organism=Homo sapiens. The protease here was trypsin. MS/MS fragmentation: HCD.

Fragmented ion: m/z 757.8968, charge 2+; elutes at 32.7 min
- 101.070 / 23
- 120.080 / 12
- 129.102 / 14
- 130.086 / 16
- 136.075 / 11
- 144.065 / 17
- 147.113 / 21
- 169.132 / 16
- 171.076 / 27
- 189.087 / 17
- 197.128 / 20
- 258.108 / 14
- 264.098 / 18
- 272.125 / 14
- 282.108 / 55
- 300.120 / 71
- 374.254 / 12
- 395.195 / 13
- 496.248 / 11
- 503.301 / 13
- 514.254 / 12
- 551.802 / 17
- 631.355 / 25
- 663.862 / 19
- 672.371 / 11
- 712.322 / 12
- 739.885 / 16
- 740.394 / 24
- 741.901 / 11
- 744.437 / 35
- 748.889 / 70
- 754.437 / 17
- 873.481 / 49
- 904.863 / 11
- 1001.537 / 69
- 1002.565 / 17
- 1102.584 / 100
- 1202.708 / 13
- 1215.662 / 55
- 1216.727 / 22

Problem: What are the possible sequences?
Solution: [Acetyl]-EQLTQELQEARK
Posterior probability: 99%

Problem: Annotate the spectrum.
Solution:
m/z 101.070: imm. Q
m/z 129.102: y1-H2O
m/z 130.086: y1-NH3
m/z 144.065: a1
m/z 147.113: y1
m/z 258.108: internal QE
m/z 272.125: a2
m/z 282.108: b2-H2O
m/z 300.120: b2
m/z 374.254: y3
m/z 395.195: b3-H2O
m/z 496.248: b4-H2O
m/z 503.301: y4
m/z 514.254: b4
m/z 551.802: y9^2
m/z 631.355: y5
m/z 663.862: y11-NH3^2
m/z 672.371: y11^2
m/z 744.437: y6
m/z 748.889: p-H2O^2
m/z 873.481: y7
m/z 1001.537: y8
m/z 1102.584: y9
m/z 1215.662: y10

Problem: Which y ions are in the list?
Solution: y1, y3, y4, y5, y6, y7, y8, y9, y10 and y11.

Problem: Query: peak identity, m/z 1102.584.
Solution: mz=1102.584; ion=y9; description=the last 9 residues (TQELQEARK), charge 1+

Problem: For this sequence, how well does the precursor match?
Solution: The calculated m/z comes out at 757.8941, for an error of +3.6 ppm.

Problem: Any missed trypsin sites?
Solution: 1; cleavage was missed after R11.